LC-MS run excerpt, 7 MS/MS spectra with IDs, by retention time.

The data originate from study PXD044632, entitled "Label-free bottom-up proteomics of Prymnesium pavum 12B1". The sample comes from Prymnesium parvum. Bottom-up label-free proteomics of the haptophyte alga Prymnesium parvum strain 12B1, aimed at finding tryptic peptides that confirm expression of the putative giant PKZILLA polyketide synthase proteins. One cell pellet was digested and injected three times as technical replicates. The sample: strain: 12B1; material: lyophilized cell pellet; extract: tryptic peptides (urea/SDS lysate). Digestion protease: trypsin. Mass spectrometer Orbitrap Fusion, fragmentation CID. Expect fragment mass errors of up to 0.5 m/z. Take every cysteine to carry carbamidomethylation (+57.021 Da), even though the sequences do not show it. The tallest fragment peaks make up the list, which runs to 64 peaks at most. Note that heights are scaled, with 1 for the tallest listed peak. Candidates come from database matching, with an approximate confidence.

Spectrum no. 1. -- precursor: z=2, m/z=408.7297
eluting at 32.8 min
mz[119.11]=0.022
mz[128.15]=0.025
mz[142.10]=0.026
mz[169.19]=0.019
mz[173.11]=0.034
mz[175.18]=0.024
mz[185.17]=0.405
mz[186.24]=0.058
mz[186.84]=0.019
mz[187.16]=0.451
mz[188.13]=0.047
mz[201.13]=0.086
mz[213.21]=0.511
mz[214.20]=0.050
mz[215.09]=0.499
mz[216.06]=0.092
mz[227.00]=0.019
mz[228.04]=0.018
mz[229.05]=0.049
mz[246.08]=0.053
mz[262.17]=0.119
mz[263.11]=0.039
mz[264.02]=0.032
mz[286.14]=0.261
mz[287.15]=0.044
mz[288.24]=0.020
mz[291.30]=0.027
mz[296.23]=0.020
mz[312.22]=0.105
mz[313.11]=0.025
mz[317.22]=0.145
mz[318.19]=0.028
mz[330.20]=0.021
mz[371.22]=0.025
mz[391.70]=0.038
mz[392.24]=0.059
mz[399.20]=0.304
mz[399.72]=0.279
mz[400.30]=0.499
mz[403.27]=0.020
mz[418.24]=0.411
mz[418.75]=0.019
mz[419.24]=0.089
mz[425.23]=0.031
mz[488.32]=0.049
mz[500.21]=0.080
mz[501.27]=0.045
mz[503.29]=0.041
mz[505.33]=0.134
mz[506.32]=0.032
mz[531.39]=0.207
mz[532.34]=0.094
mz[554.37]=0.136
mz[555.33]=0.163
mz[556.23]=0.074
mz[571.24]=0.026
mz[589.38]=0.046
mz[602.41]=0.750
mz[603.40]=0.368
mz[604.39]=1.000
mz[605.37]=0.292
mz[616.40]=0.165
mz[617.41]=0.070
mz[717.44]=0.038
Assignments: 175.18: y1, 187.16: a2, 215.09: b2, 246.08: y2, 286.14: b3, 317.22: y3, 371.22: a4, 399.20: b4, 399.72: p-H2O++, 418.24: y4, 500.21: b5, 531.39: y5, 532.34: y5 M+1, 571.24: b6, 602.41: y6, 603.40: y6 M+1
Top candidate: DVALTAAR
Estimated confidence: firm
Other contenders: none
Residues the ladder does not order: D1-V2

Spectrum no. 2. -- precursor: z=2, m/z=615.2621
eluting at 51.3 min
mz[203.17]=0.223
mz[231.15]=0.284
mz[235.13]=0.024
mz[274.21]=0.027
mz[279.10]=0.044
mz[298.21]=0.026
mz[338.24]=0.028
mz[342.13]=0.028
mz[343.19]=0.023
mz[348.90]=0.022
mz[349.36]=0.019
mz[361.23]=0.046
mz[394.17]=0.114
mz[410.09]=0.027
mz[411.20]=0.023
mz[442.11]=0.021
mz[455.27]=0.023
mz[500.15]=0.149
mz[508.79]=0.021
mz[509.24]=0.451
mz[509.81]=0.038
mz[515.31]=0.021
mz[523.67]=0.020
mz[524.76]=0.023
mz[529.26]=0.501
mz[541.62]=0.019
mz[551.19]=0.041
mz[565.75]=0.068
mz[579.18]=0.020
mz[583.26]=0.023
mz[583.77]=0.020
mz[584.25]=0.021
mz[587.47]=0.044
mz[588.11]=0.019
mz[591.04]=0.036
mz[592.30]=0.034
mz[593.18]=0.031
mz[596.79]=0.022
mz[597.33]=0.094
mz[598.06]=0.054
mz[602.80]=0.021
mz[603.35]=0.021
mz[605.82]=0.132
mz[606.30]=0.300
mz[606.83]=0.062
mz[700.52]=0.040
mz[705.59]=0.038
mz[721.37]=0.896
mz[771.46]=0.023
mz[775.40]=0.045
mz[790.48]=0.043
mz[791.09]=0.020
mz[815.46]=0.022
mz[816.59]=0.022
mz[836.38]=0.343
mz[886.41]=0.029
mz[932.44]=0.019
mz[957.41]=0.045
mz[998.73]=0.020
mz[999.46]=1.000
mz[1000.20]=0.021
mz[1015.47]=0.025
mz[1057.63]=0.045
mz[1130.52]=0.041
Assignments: 203.17: a2, 231.15: b2, 338.24: y2, 394.17: b3, 500.15: y8++, 509.24: y4 or b4, 565.75: y9++, 605.82: p-H2O++, 721.37: y6, 836.38: y7, 999.46: y8, 1130.52: y9
Top candidate: VMYDPDGNYR
Estimated confidence: firm
Other contenders: none
Residues the ladder does not order: P5-N8, Y9-R10

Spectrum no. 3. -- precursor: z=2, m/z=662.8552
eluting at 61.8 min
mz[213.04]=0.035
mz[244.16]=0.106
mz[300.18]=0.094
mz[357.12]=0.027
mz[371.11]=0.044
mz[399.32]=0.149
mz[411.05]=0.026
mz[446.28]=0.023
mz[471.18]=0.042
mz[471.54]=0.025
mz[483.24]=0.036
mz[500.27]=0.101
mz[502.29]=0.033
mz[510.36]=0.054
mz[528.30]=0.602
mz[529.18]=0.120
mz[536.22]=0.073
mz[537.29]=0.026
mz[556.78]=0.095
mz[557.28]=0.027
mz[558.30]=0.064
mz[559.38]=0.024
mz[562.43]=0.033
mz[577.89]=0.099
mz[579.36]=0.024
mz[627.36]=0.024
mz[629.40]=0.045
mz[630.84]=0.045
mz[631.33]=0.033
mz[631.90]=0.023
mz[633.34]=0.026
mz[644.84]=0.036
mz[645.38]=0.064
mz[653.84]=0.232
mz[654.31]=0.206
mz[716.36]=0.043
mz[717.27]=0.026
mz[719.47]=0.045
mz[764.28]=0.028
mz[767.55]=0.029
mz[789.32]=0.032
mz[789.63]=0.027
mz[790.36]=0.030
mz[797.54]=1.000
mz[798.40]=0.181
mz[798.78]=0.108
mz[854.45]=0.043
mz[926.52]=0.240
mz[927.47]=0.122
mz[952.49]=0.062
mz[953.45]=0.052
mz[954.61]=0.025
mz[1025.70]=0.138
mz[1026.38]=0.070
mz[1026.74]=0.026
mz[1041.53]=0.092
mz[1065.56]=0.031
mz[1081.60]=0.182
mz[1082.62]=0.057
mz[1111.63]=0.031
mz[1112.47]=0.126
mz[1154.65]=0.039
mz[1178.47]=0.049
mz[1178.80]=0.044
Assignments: 244.16: y2, 300.18: b3, 399.32: b4, 471.18: y5, 500.27: a5, 510.36: b5-H2O, 528.30: b5, 529.18: b5 M+1, 558.30: y6, 559.38: y6 M+1, 577.89: y12++, 629.40: y7, 653.84: p-H2O++, 767.55: b8, 797.54: y9, 798.40: y9 M+1, 854.45: b9, 926.52: y10, 927.47: y10 M+1, 1025.70: y11, 1081.60: b12, 1082.62: b12 M+1, 1154.65: y12
Top candidate: GIEVEPAASGGLPK
Estimated confidence: firm
Other contenders: none
Residues the ladder does not order: G1-I2, P6-A7, G10-L12, P13-K14

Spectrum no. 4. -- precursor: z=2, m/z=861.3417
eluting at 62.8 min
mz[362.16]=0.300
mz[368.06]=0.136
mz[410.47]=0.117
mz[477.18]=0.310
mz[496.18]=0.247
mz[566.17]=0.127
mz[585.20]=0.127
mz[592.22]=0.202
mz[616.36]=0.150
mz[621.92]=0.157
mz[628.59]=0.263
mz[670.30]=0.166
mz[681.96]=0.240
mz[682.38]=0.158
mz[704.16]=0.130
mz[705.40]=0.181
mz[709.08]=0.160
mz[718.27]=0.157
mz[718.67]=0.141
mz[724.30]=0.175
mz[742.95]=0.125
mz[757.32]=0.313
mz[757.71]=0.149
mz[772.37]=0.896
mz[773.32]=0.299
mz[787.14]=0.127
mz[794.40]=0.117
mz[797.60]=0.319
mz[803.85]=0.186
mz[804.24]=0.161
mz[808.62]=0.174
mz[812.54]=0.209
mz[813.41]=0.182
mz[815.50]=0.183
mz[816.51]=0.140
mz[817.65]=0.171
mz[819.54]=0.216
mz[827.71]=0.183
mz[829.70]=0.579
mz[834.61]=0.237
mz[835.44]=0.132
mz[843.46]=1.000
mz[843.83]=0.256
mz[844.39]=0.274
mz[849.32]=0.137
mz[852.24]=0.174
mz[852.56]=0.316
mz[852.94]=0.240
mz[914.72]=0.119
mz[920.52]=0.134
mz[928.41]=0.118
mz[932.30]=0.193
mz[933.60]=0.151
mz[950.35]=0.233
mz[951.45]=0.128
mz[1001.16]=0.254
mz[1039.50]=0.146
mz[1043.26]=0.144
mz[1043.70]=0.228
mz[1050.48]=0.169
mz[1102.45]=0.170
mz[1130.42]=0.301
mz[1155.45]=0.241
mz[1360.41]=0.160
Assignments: 362.16: b3, 477.18: b4, 592.22: b5, 718.27: b7-H2O, 772.37: y6, 773.32: y6 M+1, 852.56: p-H2O++, 932.30: b9-H2O, 950.35: b9, 951.45: b9 M+1, 1130.42: y10
Top candidate: M[+15.9949]DVDDSGTISM[+15.9949]DEFK
Estimated confidence: good
Other contenders: none
Residues the ladder does not order: M1-V3, S6-I9, S10-K15

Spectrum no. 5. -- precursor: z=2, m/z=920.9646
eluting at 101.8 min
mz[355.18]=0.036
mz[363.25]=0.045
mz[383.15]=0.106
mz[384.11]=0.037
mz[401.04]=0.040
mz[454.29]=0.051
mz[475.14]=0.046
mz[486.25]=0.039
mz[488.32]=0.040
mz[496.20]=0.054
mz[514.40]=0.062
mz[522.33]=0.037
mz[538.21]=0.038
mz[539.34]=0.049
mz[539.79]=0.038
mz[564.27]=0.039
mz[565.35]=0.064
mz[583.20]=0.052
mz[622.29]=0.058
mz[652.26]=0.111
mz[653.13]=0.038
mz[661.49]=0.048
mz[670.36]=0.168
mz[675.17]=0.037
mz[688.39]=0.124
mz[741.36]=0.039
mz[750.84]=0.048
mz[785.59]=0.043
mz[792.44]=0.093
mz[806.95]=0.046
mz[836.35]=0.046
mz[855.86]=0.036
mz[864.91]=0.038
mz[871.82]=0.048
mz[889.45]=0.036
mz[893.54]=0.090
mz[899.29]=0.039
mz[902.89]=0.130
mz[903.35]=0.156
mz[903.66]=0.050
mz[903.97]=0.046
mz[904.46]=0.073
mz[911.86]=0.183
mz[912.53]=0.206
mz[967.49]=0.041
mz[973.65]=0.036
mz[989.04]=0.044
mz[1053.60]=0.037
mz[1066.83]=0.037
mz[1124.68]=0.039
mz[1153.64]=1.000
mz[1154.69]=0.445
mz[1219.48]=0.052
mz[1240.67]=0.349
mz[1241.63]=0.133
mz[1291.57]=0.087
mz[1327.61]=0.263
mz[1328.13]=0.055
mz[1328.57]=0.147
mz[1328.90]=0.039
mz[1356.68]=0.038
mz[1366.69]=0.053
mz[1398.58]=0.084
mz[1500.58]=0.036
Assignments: 475.14: y5, 486.25: a5, 514.40: b5, 622.29: y6, 670.36: b7-H2O, 688.39: b7, 785.59: b8, 792.44: y8, 806.95: y16++, 893.54: y9, 911.86: p-H2O++, 1153.64: y11, 1154.69: y11 M+1, 1240.67: y12, 1241.63: y12 M+1, 1327.61: y13, 1366.69: b13, 1398.58: y14
Top candidate: LDITASSPYTGLFEAGAK
Estimated confidence: firm
Other contenders: none
Residues the ladder does not order: L1-D2, I3-T4, G11-L12, E14-K18

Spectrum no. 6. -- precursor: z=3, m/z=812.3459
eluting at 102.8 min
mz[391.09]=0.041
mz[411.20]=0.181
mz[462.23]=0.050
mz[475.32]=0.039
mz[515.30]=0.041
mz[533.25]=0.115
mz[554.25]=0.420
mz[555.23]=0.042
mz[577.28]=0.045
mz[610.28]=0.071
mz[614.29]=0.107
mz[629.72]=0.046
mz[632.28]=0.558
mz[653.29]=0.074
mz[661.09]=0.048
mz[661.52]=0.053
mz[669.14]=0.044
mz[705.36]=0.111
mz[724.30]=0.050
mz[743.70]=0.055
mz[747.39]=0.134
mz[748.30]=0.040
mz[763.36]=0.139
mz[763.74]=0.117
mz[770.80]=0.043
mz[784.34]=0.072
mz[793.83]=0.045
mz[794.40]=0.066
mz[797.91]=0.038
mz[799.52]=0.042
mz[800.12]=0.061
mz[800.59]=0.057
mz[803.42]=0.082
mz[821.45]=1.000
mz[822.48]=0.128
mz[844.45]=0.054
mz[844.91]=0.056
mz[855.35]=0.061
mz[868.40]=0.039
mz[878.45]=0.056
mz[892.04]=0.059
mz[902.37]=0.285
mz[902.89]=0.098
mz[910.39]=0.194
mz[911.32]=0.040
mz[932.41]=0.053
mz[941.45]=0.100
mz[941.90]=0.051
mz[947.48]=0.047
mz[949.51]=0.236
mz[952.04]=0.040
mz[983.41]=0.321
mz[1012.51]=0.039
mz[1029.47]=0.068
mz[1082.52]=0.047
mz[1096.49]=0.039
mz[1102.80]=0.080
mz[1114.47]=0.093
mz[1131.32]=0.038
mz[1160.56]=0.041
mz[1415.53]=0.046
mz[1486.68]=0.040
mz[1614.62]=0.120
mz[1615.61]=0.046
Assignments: 391.09: y3, 411.20: y7++, 462.23: b5, 475.32: y8++, 515.30: b6-H2O, 533.25: b6, 554.25: y4, 555.23: y4 M+1, 614.29: b7-H2O, 632.28: b7, 653.29: y5, 661.52: y11++, 724.30: y6, 747.39: b8, 748.30: b8 M+1, 763.36: y13++, 803.42: y7-H2O, 821.45: y7, 822.48: y7 M+1, 844.91: y14++, 892.04: b17++, 902.37: y15++, 910.39: b9, 911.32: b9 M+1, 941.45: b18++, 949.51: y8, 952.04: y16++, 1096.49: b11-H2O, 1114.47: b11, 1415.53: b13, 1486.68: b14, 1614.62: b15, 1615.61: b15 M+1
Top candidate: GDSSDAVDYGFWDAQPAVYEDK
Estimated confidence: firm
Other contenders: none
Residues the ladder does not order: G1-D5, G10-F11, W12-D13, E20-K22

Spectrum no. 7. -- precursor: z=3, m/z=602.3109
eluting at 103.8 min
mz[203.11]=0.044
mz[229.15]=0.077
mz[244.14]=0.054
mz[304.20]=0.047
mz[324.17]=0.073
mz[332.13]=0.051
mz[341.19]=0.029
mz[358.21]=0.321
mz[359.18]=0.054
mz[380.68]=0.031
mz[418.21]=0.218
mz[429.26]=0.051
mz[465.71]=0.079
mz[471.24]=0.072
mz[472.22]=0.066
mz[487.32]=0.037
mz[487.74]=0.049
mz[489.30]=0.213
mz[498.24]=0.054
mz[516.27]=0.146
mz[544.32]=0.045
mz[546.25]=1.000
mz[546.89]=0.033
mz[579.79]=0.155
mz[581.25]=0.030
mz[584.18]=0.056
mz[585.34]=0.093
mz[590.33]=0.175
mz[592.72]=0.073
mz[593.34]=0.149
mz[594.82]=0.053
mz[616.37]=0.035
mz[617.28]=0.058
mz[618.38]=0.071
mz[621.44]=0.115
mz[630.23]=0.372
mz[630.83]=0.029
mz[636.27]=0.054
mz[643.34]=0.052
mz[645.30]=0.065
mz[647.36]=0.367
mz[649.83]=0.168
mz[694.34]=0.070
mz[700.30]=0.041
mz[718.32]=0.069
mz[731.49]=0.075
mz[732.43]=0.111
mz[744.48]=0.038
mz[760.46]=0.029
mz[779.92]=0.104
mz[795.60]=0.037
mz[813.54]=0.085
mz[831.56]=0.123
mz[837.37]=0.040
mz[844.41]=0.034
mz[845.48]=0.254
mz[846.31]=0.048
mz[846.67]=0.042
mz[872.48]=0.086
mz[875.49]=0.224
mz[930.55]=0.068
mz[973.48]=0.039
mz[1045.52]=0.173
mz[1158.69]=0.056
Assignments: 229.15: b2, 304.20: y2, 324.17: y6++, 380.68: y7++, 418.21: y3, 471.24: y4-H2O, 487.74: y9++, 489.30: y4, 498.24: b5-H2O, 516.27: b5, 544.32: y10++, 546.25: y5, 579.79: b11++, 594.82: y11++, 617.28: b6, 621.44: b12-H2O++, 630.23: b12++, 645.30: y12++, 647.36: y6, 649.83: b13-H2O++, 694.34: b14++, 718.32: b7, 760.46: y7, 779.92: y15-H2O++, 813.54: b8-H2O, 831.56: b8, 875.49: y8, 930.55: b9, 1045.52: b10, 1158.69: b11
Top candidate: IDSSITTLVDLTGANER
Estimated confidence: firm
Other contenders: none
Residues the ladder does not order: I1-D2, S3-I5, E16-R17